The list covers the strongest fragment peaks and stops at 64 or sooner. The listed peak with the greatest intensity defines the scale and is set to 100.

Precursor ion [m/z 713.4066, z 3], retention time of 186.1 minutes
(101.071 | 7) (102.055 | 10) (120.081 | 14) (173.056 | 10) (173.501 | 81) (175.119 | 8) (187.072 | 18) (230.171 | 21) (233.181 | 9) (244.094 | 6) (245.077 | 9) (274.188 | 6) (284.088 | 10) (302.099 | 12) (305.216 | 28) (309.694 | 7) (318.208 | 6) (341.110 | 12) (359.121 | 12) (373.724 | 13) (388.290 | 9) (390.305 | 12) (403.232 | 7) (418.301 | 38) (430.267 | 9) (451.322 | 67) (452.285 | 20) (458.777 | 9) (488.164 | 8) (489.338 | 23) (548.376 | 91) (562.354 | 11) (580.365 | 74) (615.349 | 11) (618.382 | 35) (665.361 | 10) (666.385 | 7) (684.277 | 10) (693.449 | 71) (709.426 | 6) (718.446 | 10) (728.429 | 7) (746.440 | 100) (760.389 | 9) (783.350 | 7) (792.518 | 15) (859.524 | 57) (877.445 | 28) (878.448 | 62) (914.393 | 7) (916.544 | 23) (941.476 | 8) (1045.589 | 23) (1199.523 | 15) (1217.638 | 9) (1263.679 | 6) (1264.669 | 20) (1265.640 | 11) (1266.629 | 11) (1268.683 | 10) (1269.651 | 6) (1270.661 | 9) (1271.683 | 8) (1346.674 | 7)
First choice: (tmtpro)-IAEQLGEGDEVIEK(tmtpro) - probable
Modified residues: a TMTpro tag on the N-terminus and a TMTpro tag on K14 | Chemical formula: C81[13C]14H158N18[15N]4O32 | Precursor error: +10.1 ppm | Share of listed intensity explained: 54% | Bond coverage: 12 of 13 | From protein: Phosphomannomutase 1 (Pmm1, O35621) | Taxon: Mus musculus | Observed mass: 2137.198 Da
Peak annotations: 451.322 -> y1, 580.365 -> y2, 693.449 -> y3, 792.518 -> y4, 418.301 -> b1, 489.338 -> b2, 618.382 -> b3, 746.440 -> b4, 859.524 -> b5, 916.544 -> b6, 1045.589 -> b7, 1217.638 -> b9, 1346.674 -> b10, 562.354 -> y2-H2O, 728.429 -> b4-H2O, 390.305 -> a1, 718.446 -> a4, 173.056 -> int. GD, 187.072 -> int. GE, 244.094 -> int. GEG, 245.077 -> int. DE, 284.088 -> int. EGD-H2O, 302.099 -> int. EGD, 359.121 -> int. GEGD, 101.071 -> imm Q, 102.055 -> imm E, 305.216 -> cleaved tag

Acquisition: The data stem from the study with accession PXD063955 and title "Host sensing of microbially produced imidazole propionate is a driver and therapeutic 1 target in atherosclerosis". The sample is from Mus musculus. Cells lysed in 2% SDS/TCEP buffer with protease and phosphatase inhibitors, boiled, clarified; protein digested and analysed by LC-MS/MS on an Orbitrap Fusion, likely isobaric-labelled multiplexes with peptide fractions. The sample was digested using trypsin. How were the spectra acquired? On Orbitrap Fusion, using HCD.